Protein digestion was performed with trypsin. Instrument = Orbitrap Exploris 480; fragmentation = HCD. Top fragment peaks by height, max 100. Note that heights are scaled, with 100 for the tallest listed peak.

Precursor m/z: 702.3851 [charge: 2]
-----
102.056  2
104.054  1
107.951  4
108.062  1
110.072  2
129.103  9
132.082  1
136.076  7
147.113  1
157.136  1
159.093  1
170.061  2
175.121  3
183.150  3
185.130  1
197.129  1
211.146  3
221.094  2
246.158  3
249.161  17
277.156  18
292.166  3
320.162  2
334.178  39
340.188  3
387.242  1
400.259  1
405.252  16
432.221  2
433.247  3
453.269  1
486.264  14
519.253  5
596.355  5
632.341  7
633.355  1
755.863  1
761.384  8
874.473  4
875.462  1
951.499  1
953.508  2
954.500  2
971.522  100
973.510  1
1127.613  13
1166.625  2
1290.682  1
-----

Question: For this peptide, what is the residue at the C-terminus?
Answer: Arginine, written R.

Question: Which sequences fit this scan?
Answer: {"LYGVPLEISGEAR": "confident"}

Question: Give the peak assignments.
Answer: 971.522: y9 | 334.178: b3 | 277.156: b2 | 249.161: a2 | 405.252: a4 | 486.264: y9 2+ | 1127.613: y11 | 761.384: y7 | 632.341: y6 | 136.076: Imm-Y | 519.253: y5 | 874.473: y8 | 183.150: int PL-CO | 433.247: b4 | 211.146: int PL | 246.158: y2 | 340.188: int PLE | 175.121: y1 | 320.162: int YGV | 954.500: y9-NH3 | 221.094: int YG | 432.221: y4 | 953.508: y9-H2O | 102.056: Imm-E | 1290.682: y12 | 197.129: int VP